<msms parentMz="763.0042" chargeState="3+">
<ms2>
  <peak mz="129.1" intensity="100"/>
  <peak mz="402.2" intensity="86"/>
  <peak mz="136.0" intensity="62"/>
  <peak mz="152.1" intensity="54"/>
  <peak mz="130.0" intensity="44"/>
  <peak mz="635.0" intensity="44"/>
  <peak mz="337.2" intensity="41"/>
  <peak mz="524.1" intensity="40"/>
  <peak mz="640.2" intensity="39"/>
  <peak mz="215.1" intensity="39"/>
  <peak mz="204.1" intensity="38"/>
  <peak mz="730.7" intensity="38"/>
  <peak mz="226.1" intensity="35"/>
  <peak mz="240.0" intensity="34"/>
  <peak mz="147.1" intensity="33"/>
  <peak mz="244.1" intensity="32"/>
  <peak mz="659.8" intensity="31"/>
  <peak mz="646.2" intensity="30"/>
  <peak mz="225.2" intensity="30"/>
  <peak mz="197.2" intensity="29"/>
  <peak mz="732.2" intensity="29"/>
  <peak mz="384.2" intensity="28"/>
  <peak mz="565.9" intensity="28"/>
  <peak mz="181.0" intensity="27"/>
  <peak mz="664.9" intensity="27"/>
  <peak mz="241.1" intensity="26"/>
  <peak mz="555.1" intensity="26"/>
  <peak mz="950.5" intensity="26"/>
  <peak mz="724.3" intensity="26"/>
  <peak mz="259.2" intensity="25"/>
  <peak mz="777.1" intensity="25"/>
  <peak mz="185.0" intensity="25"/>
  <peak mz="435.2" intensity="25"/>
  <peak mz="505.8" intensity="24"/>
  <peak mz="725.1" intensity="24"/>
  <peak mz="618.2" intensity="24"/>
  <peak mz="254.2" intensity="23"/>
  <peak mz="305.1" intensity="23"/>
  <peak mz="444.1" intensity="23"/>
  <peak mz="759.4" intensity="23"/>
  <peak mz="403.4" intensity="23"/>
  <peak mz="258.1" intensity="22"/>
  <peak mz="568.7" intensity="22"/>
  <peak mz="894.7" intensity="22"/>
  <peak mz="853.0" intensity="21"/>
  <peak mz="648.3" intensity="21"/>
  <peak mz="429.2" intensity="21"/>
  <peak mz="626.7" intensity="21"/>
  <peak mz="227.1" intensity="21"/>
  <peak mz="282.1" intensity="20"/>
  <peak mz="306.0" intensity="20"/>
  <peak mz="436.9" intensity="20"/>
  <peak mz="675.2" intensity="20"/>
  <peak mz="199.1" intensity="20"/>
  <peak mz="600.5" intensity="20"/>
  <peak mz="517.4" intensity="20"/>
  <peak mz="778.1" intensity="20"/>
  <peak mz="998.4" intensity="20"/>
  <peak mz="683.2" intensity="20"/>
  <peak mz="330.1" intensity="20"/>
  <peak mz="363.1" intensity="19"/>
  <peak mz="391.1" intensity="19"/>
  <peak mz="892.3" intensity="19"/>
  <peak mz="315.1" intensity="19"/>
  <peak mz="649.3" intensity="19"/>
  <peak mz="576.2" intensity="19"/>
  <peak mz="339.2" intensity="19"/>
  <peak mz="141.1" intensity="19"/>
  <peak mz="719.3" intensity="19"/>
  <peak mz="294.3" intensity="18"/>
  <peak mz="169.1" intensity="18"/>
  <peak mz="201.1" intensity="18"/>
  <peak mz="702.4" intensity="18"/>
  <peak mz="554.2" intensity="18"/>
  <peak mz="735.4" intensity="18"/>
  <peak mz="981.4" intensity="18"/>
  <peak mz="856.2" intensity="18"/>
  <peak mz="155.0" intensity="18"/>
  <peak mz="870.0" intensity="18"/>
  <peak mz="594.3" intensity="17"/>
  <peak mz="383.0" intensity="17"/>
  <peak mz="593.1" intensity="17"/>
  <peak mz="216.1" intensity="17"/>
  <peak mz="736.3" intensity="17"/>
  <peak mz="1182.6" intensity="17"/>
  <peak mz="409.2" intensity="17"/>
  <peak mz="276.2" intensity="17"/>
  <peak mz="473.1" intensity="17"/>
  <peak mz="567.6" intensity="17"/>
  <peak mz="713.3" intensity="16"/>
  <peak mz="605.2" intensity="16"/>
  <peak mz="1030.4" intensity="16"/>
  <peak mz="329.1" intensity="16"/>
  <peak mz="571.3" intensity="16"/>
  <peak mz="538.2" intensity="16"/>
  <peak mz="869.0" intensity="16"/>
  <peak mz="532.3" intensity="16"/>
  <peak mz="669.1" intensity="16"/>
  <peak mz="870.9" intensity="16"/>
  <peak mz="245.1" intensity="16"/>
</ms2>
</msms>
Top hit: SPS(ph)HSQLSSGLQEHNSEPTGK, low / S(ph)PSHSQLSSGLQEHNSEPTGK, very low / SPSHS(ph)QLSSGLQEHNSEPTGK, very low
Positional isomers that this scan does not fully resolve.
Protein match: Holliday junction recognition protein (Hjurp, Q6PG16) | Position in protein: 507-527 | Species: Mus musculus
Fragment ions, assuming the first: y1-H2O at 129.1, y4 at 402.2, y2 at 204.1, precursor-H3PO4 3+ at 730.7, b5-H3PO4 2+ at 240.0, y1 at 147.1, y18 3+ at 646.2, y7 at 732.2, y4-H2O at 384.2, b10-H3PO4 at 950.5, b2 at 185.0, y6 at 618.2, b3-H3PO4 at 254.2, y3 at 305.1, y4 isotope at 403.4, y9 at 998.4, b4-H3PO4 at 391.1, b5 at 576.2, b7-H3PO4 at 719.3, b7 2+ at 409.2, b11-H3PO4 2+ at 532.3

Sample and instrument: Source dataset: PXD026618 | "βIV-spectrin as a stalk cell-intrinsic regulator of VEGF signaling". Sample: Mus musculus. Data were collected on Orbitrap Fusion Lumos. Fragment m/z values are accurate only to about 0.5.